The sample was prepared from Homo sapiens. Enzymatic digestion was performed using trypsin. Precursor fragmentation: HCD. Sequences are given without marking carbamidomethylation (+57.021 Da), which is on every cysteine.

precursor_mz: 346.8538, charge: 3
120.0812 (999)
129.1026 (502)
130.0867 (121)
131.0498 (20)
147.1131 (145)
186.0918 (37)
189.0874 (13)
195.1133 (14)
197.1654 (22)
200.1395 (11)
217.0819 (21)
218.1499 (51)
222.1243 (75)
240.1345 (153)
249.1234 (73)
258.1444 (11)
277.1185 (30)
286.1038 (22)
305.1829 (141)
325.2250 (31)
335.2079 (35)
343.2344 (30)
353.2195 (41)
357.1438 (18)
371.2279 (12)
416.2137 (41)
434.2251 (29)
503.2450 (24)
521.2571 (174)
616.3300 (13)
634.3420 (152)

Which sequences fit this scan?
{"FEKISESAK": "firm, 99%"}

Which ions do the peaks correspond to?
* 120.0812 = imm F
* 129.1026 = y(1)-H2O
* 130.0867 = y(1)-NH3
* 147.1131 = y(1)
* 189.0874 = internal-SE-CO
* 200.1395 = y(2)-H2O
* 217.0819 = internal-SE
* 218.1499 = y(2)
* 240.1345 = internal-EK-H2O
* 249.1234 = a(2)
* 258.1444 = internal-EK
* 277.1185 = b(2)
* 305.1829 = y(3)
* 353.2195 = internal-EKI-H2O
* 371.2279 = internal-EKI
* 416.2137 = y(4)-H2O
* 434.2251 = y(4)
* 503.2450 = y(5)-H2O
* 521.2571 = y(5)
* 616.3300 = y(6)-H2O
* 634.3420 = y(6)

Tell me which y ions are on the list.
y1, y2, y3, y4, y5 and y6.

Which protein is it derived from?
Sorting nexin-6 (SNX6, Q9UNH7), residues 351 to 359.

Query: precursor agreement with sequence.
Error in ppm: +0.2 (calculated m/z 346.8537).